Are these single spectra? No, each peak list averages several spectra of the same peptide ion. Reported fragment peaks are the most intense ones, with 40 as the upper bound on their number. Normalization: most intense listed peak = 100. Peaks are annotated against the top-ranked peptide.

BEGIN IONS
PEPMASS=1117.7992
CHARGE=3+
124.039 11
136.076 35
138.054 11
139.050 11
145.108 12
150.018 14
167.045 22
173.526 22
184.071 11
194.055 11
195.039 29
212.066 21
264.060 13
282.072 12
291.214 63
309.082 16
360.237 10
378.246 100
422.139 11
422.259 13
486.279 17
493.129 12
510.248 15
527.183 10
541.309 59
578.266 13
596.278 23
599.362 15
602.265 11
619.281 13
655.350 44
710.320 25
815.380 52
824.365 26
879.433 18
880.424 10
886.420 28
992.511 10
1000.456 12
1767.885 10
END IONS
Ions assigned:
291.214: y1 +K[iTRAQ4plex]
378.246: y2 +S
541.309: y3 +Y
655.350: y4 +N
815.380: y5 +C[Carbamidomethyl]
886.420: y6 +A
1000.456: y7 +N
596.278: b4
710.320: b5 +N
824.365: b6 +N
360.237: y2-H2O
578.266: b4-H2O
136.076: imm Y
145.108: intact tag
Leading candidate: [iTRAQ4plex]-SYNSNNNNNNNSNNSYYDNNAC[Carbamidomethyl]NYSK[iTRAQ4plex] (90%)
Mods: an iTRAQ 4-plex tag on the N-terminus, carbamidomethylation on C22 and an iTRAQ 4-plex tag on K26 | Formula: C129[13C]6H195N43[15N]2O54S | Explained intensity: 57% | Backbone bonds with an ion: 10 of 25 | Stretches of unproven order: S1-S4, N7-N19

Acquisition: The sample was sourced from Plasmodium falciparum. Precursor fragmentation: HCD.